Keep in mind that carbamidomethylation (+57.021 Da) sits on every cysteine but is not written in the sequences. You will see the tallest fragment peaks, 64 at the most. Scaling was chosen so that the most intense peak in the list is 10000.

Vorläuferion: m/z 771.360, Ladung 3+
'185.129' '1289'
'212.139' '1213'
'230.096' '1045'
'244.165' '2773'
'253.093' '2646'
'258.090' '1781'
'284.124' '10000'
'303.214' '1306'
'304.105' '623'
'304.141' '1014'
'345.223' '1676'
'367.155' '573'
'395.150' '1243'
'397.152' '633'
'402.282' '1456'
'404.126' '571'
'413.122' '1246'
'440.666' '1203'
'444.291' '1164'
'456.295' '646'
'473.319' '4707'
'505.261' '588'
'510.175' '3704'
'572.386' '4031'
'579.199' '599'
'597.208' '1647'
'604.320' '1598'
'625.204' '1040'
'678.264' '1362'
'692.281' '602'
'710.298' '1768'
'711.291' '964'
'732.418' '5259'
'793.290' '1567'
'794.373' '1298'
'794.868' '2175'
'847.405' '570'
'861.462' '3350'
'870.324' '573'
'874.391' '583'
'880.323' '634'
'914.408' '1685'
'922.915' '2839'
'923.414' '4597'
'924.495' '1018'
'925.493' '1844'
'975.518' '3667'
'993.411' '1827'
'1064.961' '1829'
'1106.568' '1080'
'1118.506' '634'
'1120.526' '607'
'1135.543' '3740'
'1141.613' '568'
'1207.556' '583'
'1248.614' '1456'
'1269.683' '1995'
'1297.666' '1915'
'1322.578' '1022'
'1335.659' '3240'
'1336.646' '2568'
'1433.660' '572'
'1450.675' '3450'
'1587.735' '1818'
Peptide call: ALPADPCHDSLCNECVAVRK (secure, 99%)
Mods: only the fixed ones | Molecular formula: C94H154N30O32S3 | Calculated mass: 2311.0508 Da | Explained intensity: 66% | Bonds covered: 14 of 19 | Protein match: Zinc transporter (LMXM_28_1930, E9B012) | Position in protein: 214-233 | Protein's organism: Leishmania mexicana | Measured neutral mass: 2311.058 Da | Order taken from the database: A1-L2, P3-D5, C12-N13, R19-K20
Peak assignments: {"185.13": "b_2", "230.10": "int. PC-CO", "253.09": "int. HD", "258.09": "int. PC", "284.12": "int. PAD", "303.21": "y_2", "395.15": "int. PCH", "402.28": "y_3", "404.13": "int. CNE", "413.12": "int. CHD", "456.30": "y_4-NH3", "473.32": "y_4", "510.18": "int. DPCH", "572.39": "y_5", "597.21": "int. PCHDS", "678.26": "int. PADPCH", "710.30": "int. PCHDSL", "732.42": "y_6", "794.37": "y_13(2+)", "794.87": "y_13(2+) 13C", "861.46": "y_7", "874.39": "y_14(2+)", "914.41": "y_15-NH3(2+)", "922.92": "y_15(2+)", "923.41": "y_15(2+) 13C", "1118.51": "y_9-NH3", "1135.54": "y_9", "1248.61": "y_10", "1335.66": "y_11", "1433.66": "y_12-NH3", "1450.68": "y_12", "1587.74": "y_13"}

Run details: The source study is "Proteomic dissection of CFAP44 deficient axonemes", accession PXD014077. The sample was obtained from Leishmania mexicana MHOM/GT/2001/U1103. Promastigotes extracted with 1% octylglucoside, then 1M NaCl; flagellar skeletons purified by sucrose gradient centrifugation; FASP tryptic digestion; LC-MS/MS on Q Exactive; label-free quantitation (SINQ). Sample details: strain: MHOM/GT/2001/U1103 Cas9 T7; material: flagellar skeletons (axonemes) of promastigotes; genotype: parental (Cas9 T7); extract: detergent- and salt-insoluble flagellar skeleton fraction. The digestion used trypsin. The peptide ions were fragmented by HCD; the mass spectrometer was Q Exactive.